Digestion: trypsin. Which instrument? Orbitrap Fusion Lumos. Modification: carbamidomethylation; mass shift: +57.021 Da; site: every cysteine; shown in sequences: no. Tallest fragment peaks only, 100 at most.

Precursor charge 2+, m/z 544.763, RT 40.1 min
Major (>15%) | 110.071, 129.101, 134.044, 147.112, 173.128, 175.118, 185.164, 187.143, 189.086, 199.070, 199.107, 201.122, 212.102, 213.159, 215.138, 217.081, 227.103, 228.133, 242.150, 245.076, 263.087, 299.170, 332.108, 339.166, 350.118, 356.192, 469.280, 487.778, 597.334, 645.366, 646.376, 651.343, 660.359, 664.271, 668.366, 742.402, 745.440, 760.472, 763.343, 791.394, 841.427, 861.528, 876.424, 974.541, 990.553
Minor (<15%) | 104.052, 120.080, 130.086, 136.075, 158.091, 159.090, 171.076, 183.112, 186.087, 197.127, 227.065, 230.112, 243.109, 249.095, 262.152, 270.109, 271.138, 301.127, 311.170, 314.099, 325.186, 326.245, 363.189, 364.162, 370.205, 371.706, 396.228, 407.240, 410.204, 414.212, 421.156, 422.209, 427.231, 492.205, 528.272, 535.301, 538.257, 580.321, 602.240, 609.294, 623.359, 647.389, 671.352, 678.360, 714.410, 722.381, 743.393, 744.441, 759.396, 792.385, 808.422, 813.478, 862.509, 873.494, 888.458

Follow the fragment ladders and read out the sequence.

The precursor, m/z 544.763 with charge state 2+, has neutral mass 1087.511 Da.

Reading the y ions from the C-terminus, with water plus a proton (19.018) as the start:
y1 134.044: +115.026 = D
y2 263.087: +129.043 = E
y3 350.118: +87.031 = S
y4 421.156: +71.038 = A
From the final y ion to the whole peptide (MH+): 667.36 = an unassigned stretch

Series: b; read from: N-terminus; start: a proton (1.007):
b2 228.133: +227.126 = maybe A + R, or L/I + N, or Q + V; order not shown
b3 299.170: +71.037 = A
b4 356.192: +57.022 = G
b5 469.280: +113.088 = L/I
b6 597.334: +128.054 = Q
b7 668.366: +71.032 = A

These singly charged ions give only part of the sequence: [227.126 Da]AGLQAASED. I and L are not distinguished.

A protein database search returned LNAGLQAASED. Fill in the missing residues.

227.126: LN, 227.127 by calculation
Total: 1087.515 Da calculated, 1087.511 Da from the precursor.

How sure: firm, 99%
Fragment annotation: 134.044 (y1) | 263.087 (y2) | 350.118 (y3) | 421.156 (y4) | 228.133 (b2) | 299.170 (b3) | 356.192 (b4) | 469.280 (b5) | 597.334 (b6) | 668.366 (b7) | 245.076 (y2-H2O) | 332.108 (y3-H2O) | 602.240 (y6-H2O) | 339.166 (b4-NH3) | 651.343 (b7-NH3) | 722.381 (b8-NH3) | 808.422 (b9-H2O) | 212.102 (internal AAS-H2O) | 230.112 (internal AAS) | 242.150 (internal AGL) | 243.109 (internal NAG) | 271.138 (internal QAA) | 370.205 (internal AGLQ)